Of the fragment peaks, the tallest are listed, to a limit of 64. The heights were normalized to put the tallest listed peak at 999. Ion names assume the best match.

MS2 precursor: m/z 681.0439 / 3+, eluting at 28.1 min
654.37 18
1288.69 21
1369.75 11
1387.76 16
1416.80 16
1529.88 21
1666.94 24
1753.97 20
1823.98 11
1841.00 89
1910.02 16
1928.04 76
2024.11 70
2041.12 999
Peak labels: 654.37 y6, 1416.80 y12, 1529.88 y13 +L, 1666.94 y14 +H, 1753.97 y15 +S, 1841.00 y16 +S, 1288.69 b11, 1387.76 b12 +V, 1910.02 b17, 1823.98 y16-NH3, 1369.75 b12-H2O, 2041.12 precursor
Proposed peptide: SLSSHLNRHQKVHTAGRL [0.90]
Theoretical neutral mass: 2040.1089 Da | Explained intensity: 90% | Cleavages seen: 8 of 17

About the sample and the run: Material from Homo sapiens was analysed. Sample conditions: strain: ECN90 beta-cell line; material: pancreatic beta cells; treatment: interferon-alpha; fraction: odd HPLC fractions pool. The analysis was done without digesting the sample with a protease. Instrument used: Q Exactive HF.